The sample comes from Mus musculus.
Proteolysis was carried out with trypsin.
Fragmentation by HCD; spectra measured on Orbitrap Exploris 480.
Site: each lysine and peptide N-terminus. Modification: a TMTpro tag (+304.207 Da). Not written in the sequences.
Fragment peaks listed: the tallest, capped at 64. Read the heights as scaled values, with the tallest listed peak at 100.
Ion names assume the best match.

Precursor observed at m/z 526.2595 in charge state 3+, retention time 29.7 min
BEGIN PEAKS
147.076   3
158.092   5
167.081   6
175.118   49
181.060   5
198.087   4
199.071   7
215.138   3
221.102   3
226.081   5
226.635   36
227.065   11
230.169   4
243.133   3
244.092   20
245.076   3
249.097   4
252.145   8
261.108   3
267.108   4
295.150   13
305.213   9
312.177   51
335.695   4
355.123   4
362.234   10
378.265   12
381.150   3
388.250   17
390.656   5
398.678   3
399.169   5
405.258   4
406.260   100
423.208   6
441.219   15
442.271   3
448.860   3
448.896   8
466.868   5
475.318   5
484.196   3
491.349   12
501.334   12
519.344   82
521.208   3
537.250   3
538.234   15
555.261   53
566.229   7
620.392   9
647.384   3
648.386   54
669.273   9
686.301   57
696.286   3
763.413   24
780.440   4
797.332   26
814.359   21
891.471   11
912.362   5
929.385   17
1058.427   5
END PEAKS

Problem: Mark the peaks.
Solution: 158.09 -> y1-17, 175.12 -> y1, 215.14 -> int. LE-28, 227.07 -> int. ED-18, 243.13 -> int. LE, 244.09 -> int. DQ, 245.08 -> int. ED, 249.10 -> int. EH-18, 267.11 -> int. EH, 295.15 -> y2-17, 305.21 -> tag ion, 312.18 -> y2, 378.27 -> a1, 381.15 -> int. NEH, 398.68 -> y6-18(2+), 399.17 -> y6-17(2+), 406.26 -> b1, 423.21 -> y3-18, 441.22 -> y3, 491.35 -> a2, 501.33 -> b2-18, 519.34 -> b2, 521.21 -> y8-17(2+), 537.25 -> y4-18, 538.23 -> y4-17, 555.26 -> y4, 620.39 -> a3, 648.39 -> b3, 669.27 -> y5-17, 686.30 -> y5, 763.41 -> b4, 797.33 -> y6-17, 814.36 -> y6, 891.47 -> b5, 912.36 -> y7-17, 929.39 -> y7, 1058.43 -> y8

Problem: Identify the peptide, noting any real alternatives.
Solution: TLEDQMNEHR
Estimated confidence: 0.99
Next best: none in contention

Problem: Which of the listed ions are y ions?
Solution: y1, y2, y3, y4, y5, y6, y7 and y8.

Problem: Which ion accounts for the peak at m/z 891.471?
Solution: The identity of the m/z 891.471 peak is b5: the first 5 residues (TLEDQ), charge 1+.

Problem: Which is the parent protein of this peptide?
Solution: Myosin-7 (Myh7, Q91Z83), residues 1251 to 1260.

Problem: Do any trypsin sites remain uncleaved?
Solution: Missed cleavages: none.